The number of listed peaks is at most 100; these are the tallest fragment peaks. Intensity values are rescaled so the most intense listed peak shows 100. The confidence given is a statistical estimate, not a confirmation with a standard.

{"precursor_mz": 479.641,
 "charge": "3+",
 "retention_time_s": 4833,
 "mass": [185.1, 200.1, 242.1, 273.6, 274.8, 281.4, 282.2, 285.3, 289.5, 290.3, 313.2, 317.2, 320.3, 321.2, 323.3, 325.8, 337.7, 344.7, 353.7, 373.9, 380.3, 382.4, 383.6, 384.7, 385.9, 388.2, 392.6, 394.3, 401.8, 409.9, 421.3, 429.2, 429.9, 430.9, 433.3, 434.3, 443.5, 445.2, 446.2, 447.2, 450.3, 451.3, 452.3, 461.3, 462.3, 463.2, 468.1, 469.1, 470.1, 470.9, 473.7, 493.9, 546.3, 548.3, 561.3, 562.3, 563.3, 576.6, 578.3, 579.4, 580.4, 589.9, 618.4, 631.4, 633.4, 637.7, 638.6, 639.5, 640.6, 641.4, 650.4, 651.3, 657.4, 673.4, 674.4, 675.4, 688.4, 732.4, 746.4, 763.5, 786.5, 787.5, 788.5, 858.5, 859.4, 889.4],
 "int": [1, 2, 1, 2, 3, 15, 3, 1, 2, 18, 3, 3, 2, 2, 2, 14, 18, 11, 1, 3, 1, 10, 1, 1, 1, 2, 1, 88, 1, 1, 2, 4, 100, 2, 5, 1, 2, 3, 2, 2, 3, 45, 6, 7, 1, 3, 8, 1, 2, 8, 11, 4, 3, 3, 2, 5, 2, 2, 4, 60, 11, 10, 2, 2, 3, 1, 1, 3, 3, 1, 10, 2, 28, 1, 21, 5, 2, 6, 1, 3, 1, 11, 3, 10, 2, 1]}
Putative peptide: [+304.2071]-QIQLAQK[+304.2071]
ID confidence: almost certain, 99%
Modifications: a TMTpro tag on the N-terminus and a TMTpro tag on K7; Elemental formula: C52[13C]14H115N13[15N]4O17; Bonds covered: 5 of 6; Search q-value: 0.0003; From protein: Hepatocyte growth factor-regulated tyrosine kinase substrate (HGS, O14964); Organism: Homo sapiens; Neutral mass: 1435.901 Da; Residues the ladder does not order: Q1-I2
Fragment ions: b5 2+ at 429.9, b4 2+ at 394.3, y2 at 579.4, y1 at 451.3, b3-NH3 at 657.4, b3 at 674.4, y2 2+ at 290.3, b3 2+ at 337.7, y3 2+ at 325.8, y2 iso1 at 580.4, b4 at 787.5, prec-H2O 3+ at 473.7, b5 at 858.5, y3 at 650.4, y4 2+ at 382.4, y1 iso1 at 452.3, y2-NH3 at 562.3, b3 iso1 at 675.4, b2 at 546.3, b4 iso1 at 788.5, y3-NH3 at 633.4, y4 at 763.5, y3 iso1 at 651.3, b5 iso1 at 859.4, y2-NH3 iso1 at 563.3

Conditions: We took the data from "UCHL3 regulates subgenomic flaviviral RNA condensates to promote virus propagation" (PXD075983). This one is from Homo sapiens. The study asks which host proteins associate with Zika virus subgenomic flaviviral RNA (sfRNA) during infection. HEK293 cells expressing a BoxB-tagged sfRNA or a control RNA motif together with the BASU biotin ligase were infected with Zika virus or mock-infected, and biotinylated proteins were captured on streptavidin and quantified by isobaric-labelled LC-MS/MS. Recorded for this sample: strain: HEK293; material: streptavidin pulldown of cell lysate; extract: biotinylated proteins (BASU proximity labelling, streptavidin enrichment); mixed conditions: ZIKV sfRNA-BoxB or control RNA motif, Zika virus or mock infection. Proteins were proteolysed with trypsin. Spectra were recorded on Q Exactive HF using CID fragmentation. Fragment m/z values are accurate only to about 0.5.